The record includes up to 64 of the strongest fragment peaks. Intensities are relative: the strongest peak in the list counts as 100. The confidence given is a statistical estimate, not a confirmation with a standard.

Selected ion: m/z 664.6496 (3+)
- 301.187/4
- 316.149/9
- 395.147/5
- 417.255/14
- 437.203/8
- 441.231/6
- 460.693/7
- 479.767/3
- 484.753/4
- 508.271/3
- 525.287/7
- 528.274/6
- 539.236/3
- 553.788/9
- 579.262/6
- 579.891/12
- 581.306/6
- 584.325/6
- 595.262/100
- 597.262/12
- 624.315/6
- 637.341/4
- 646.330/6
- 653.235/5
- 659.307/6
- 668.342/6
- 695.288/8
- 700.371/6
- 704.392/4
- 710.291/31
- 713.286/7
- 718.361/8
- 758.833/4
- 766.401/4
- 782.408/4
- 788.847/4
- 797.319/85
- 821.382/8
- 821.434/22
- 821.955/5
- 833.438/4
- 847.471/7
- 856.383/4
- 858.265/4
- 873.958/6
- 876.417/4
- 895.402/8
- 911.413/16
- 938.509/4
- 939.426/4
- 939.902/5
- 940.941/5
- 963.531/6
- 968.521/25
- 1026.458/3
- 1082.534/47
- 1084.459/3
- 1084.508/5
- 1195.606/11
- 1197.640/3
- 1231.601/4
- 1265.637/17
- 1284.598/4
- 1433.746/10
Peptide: LFRPSYGFNLSDPYC(cam)R
Assignment confidence: 0.90
PTMs: carbamidomethylation on C15 | Calculated monoisotopic mass: 1990.9360 Da | Error: -4.5 ppm | Share of listed intensity explained: 52% | Bond coverage: 7 of 15 | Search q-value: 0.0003 | Measured neutral mass: 1990.927 Da | Order not fixed by the main ion series: L1-R3, P4-G7, P13-R16
Ion assignments:
316.149 internal LSD
417.255 b3
484.753 b8^2
584.325 b5-17
595.262 y4
710.291 y5
797.319 y6
821.434 b7
1082.534 b9
1195.606 b10
1265.637 b11-17

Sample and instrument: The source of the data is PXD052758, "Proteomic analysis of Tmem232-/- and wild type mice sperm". The sample comes from Mus musculus. Conditions of this sample: material: sperm from caudal epididymis; time: 8 weeks old; multiplexed genotypes: Tmem232 knockout and wild type. The digest was prepared with trypsin. Acquisition was done on timsTOF Pro. Peaks come from MaxQuant's processed lists, in which most multiply charged fragments are given as 1+.